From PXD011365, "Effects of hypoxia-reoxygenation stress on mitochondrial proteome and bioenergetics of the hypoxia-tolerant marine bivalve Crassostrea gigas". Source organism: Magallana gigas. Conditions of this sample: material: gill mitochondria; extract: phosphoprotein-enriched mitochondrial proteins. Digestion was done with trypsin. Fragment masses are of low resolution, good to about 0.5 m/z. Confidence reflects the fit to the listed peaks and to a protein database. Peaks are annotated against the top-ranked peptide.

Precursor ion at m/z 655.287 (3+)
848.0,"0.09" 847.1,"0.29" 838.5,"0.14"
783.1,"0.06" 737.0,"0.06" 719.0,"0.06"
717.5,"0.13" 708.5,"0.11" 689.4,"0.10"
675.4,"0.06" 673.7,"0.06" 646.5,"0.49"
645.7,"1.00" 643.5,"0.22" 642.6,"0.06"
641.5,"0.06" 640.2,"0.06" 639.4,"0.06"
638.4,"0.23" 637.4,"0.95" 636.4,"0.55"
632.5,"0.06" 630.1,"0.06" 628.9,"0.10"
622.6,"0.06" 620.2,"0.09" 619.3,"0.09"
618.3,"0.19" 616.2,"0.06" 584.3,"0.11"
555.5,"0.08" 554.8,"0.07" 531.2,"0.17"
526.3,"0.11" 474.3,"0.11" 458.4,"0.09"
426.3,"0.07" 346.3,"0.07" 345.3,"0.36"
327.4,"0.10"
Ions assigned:
  474.3 y4
  531.2 y5 +G
  618.3 y6 +S
  689.4 y7 +A
  345.3 y7^2+
  673.7 b13^2+
  717.5 b14^2+ +S
  708.5 b14-18^2+
  737.0 b15-18^2+
  619.3 y6 M+1
Candidates:
1) EKQDEGTSVDGEASGPSDR | 90%
Modifications: none; Formula: C76H122N24O37; Bonds covered: 4 of 18; Measured neutral mass: 1962.839 Da; Residues whose order the peaks leave open: E1-E12, P16-R19